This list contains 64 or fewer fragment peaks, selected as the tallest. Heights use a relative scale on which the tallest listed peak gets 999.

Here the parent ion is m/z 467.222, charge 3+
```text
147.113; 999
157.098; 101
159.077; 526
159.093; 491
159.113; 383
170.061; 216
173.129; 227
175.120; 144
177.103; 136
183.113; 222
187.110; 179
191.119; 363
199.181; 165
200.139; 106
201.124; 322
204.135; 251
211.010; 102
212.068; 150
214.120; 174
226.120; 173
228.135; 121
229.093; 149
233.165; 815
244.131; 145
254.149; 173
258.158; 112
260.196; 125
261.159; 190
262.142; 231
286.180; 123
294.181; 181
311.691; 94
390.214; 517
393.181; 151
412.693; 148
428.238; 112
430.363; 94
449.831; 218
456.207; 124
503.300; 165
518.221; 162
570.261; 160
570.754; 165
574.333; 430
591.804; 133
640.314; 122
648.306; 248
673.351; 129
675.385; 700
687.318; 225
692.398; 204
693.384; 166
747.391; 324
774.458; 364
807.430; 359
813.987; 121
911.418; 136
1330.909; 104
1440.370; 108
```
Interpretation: FINNSHFFMDK, confident
Matched intensity: 24%
Backbone bonds with an ion: 7 of 10
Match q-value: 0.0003
Order not fixed by the main ion series: F1-I2
Assignments: 147.113 y1; 233.165 a2; 262.142 y2; 687.318 y5; 261.159 b2; 570.261 y9++; 393.181 y3; 412.693 y6++; 244.131 y2-H2O; 911.418 y7; 456.207 y7++

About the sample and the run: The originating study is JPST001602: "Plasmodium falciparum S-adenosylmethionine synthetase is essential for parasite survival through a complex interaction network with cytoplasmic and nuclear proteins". Biotin labelling (50 µM); streptavidin bead enrichment; SP3 tryptic digestion; nanoLC on HSS-T3 C18 with a 40-min gradient; Orbitrap Exploris 480 positive-mode DDA Top10; label-free quantification in MaxQuant; three technical replicates. Recorded for this sample: organism: Plasmodium falciparum; strain: NF54; extract: streptavidin pull-down of biotinylated proteins; method: nanoLC-MS/MS Orbitrap Exploris 480 DDA positive mode. Digestion enzyme: trypsin. For these spectra the fragmentation method was HCD.